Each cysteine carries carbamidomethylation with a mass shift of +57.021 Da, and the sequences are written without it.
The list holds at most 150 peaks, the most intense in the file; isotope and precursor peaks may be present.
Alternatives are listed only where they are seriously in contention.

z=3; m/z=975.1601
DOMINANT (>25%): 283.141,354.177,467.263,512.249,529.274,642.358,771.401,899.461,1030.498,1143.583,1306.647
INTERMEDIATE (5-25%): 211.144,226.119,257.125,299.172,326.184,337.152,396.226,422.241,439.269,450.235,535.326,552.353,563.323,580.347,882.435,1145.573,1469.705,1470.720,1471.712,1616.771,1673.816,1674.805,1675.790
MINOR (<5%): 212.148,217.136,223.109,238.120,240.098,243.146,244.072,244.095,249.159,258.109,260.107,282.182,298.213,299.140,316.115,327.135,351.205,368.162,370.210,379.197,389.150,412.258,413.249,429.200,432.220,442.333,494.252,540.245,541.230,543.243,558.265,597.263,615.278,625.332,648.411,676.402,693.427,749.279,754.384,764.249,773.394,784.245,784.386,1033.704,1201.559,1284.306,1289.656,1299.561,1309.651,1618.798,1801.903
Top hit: LPANALLGEENKGFYYLMQELPQER
Posterior probability: 0.99
Mods: none; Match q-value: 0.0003; From protein: Long-chain specific acyl-CoA dehydrogenase, mitochondrial (Acadl, P51174); Residues: 268-292; Residues the ladder does not order: L1-P2, G8-N11, Q23-R25
Peak annotations:
- 211.14: b2
- 212.15: b2 iso1
- 226.12: PQ internal
- 240.10: QE-H2O internal
- 243.15: NK internal
- 244.10: EN internal
- 257.13: ANA internal
- 258.11: QE internal
- 260.11: MQ internal
- 282.18: b3
- 283.14: PAN internal
- 298.21: ALL internal
- 299.14: YY-CO internal
- 299.17: NAL internal
- 316.12: GEE internal
- 327.14: YY internal
- 354.18: PANA internal
- 368.16: GFY internal
- 370.21: ANAL internal
- 379.20: b4-NH3
- 389.15: MQE internal
- 396.23: b4
- 412.26: NALL internal
- 429.20: LGEE internal
- 432.22: y3
- 439.27: a5
- 450.24: y7++
- 467.26: b5
- 512.25: y4-NH3
- 529.27: y4
- 552.35: a6
- 563.32: b6-NH3
- 580.35: b6
- 625.33: y5-NH3
- 642.36: y5
- 676.40: b7-NH3
- 693.43: b7
- 771.40: y6
- 882.44: y7-NH3
- 899.46: y7
- 1030.50: y8
- 1143.58: y9
- 1306.65: y10
- 1469.71: y11
- 1470.72: y11 iso1
- 1471.71: y11 iso2
- 1616.77: y12
- 1673.82: y13
- 1674.81: y13 iso1
- 1801.90: y14

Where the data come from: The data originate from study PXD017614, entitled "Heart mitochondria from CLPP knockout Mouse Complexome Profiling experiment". Taxonomy: Mus musculus. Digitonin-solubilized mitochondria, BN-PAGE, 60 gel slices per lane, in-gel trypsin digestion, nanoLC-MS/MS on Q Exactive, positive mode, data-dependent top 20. Sample conditions: material: heart mitochondria; extract: digitonin, BN-PAGE gel slices. Protease: trypsin. What were the spectra measured on? Q Exactive. Charge deconvolution was applied to those fragments whose charge was readable.